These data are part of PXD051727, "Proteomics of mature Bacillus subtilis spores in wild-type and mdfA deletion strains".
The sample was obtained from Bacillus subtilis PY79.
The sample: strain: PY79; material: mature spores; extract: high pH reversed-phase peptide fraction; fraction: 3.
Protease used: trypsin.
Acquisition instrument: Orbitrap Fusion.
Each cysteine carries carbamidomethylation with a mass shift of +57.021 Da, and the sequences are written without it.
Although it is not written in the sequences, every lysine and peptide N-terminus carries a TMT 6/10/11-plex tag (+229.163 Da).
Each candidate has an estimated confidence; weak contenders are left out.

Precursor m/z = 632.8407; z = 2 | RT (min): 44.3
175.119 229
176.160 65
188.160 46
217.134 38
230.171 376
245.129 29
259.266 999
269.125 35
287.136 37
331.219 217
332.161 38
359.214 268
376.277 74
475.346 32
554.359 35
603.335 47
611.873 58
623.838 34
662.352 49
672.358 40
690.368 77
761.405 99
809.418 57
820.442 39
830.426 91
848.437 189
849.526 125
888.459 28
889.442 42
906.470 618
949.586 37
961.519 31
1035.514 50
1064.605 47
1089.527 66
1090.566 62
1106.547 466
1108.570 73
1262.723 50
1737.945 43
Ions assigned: 906.470 y8, 230.171 tag ion, 359.214 b1, 175.119 y1, 331.219 a1, 848.437 b6, 761.405 b5, 830.426 b6-H2O, 690.368 b4, 1090.566 b8, 809.418 y7, 662.352 y6, 603.335 b3, 889.442 y8-NH3, 672.358 b4-H2O, 820.442 a6, 332.161 internal PFS, 217.134 internal PF-CO, 287.136 y2-NH3, 623.838 precursor-H2O++, 961.519 b7, 245.129 internal PF, 888.459 y8-H2O
Possible peptides:
* EPFSASIER (99%)
Modifications: only the fixed ones
Elemental formula: C53[13C]4H90N13[15N]O18
Calculated mass: 1263.6662 Da
Explained intensity: 54%
Bond coverage: 8 of 8
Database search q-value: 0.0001
Neutral mass: 1263.667 Da